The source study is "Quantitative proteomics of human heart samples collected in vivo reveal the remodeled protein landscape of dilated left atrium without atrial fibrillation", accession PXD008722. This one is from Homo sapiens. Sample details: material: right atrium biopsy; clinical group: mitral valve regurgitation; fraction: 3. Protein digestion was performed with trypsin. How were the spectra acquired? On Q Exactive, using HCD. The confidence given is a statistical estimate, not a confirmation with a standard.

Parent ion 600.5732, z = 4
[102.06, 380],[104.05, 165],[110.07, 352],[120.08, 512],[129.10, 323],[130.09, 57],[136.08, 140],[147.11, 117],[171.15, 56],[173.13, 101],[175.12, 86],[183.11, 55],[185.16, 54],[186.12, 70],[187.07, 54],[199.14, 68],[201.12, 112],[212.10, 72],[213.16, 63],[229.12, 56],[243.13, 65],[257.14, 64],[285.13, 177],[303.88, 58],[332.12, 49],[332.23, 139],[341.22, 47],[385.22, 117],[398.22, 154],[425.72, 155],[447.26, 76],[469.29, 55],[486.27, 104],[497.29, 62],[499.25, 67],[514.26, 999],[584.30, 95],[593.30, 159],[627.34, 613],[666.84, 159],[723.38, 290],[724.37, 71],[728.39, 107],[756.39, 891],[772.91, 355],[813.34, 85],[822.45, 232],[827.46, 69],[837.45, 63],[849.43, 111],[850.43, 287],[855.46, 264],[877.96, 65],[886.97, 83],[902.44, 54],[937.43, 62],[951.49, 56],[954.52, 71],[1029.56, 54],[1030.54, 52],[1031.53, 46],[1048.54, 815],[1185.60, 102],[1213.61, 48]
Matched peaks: 102.06 -> Imm-E, 110.07 -> Imm-H, 120.08 -> Imm-F, 129.10 -> y1-H2O, 130.09 -> y1-NH3, 136.08 -> Imm-Y, 147.11 -> y1, 171.15 -> VV-CO internal, 185.16 -> VL-CO internal, 186.12 -> GK internal, 199.14 -> VV internal, 201.12 -> DL-CO internal, 212.10 -> PN internal, 213.16 -> VL internal, 229.12 -> DL internal, 243.13 -> LE internal, 257.14 -> FH-CO internal, 285.13 -> FH internal, 332.23 -> y3, 385.22 -> b3, 398.22 -> LFH internal, 447.26 -> y4, 486.27 -> a4, 497.29 -> VLFH internal, 514.26 -> b4, 593.30 -> y10 2+, 627.34 -> b5, 666.84 -> y11 2+, 723.38 -> y12 2+, 728.39 -> a6, 756.39 -> b6, 772.91 -> y13 2+, 822.45 -> y14 2+, 827.46 -> a7, 837.45 -> y7, 855.46 -> b7, 877.96 -> y15-H2O 2+, 886.97 -> y15 2+, 951.49 -> y8, 954.52 -> b8, 1048.54 -> y9, 1185.60 -> y10
Matches: {"RDLEIEVVLFHPNYNIN[Deamidated]GKK": "98%"}
Elemental formula: C109H171N29O32
Monoisotopic mass: 2398.2645 Da
Precursor error: -0.3 ppm
Matched intensity: 83%
Backbone bonds with an ion: 14 of 19
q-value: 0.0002
Organism: Homo sapiens
Order not fixed by the main ion series: R1-L3, Y14-I16, G18-K19